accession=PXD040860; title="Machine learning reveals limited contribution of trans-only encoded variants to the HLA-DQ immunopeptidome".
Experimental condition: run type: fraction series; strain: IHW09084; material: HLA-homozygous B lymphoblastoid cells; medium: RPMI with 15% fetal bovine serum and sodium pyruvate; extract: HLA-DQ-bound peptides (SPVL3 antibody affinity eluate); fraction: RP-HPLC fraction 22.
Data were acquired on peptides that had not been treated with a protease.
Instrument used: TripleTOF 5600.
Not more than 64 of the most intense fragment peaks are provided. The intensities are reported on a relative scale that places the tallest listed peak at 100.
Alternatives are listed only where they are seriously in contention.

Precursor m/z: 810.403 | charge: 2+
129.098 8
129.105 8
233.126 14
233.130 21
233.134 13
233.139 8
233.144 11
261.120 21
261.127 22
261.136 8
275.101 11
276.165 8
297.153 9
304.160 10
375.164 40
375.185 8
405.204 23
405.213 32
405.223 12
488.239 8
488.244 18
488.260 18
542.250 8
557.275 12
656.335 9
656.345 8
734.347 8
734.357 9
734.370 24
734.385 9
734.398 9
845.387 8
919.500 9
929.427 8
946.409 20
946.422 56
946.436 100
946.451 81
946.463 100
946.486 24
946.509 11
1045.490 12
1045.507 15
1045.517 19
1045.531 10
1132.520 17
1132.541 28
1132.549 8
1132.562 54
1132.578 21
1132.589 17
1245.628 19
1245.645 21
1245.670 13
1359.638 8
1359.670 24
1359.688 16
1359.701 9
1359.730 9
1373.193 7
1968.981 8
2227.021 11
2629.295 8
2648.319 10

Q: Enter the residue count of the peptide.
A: 14 residues.

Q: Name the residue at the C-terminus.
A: Threonine, i.e. T.

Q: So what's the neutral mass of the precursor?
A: Take the m/z, subtract 1.00728, multiply what remains by 2, and you get 1618.791 Da.

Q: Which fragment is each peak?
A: 233.130 -> a2; 261.127 -> b2; 276.165 -> y2; 375.164 -> b3; 405.213 -> y3; 488.260 -> b4; 542.250 -> PDTID internal; 557.275 -> b5-H2O; 656.345 -> b6-H2O; 734.370 -> y6; 929.427 -> y8-NH3; 946.451 -> y8; 1045.517 -> y9; 1132.549 -> y10; 1245.628 -> y11; 1359.670 -> y12

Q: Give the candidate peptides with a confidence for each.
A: M(+15.99)INLSVPDTIDERT (firm, 99%)

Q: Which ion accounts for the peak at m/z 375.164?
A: That peak, m/z 375.164, is b3: the first 3 residues (MIN), charge 1+.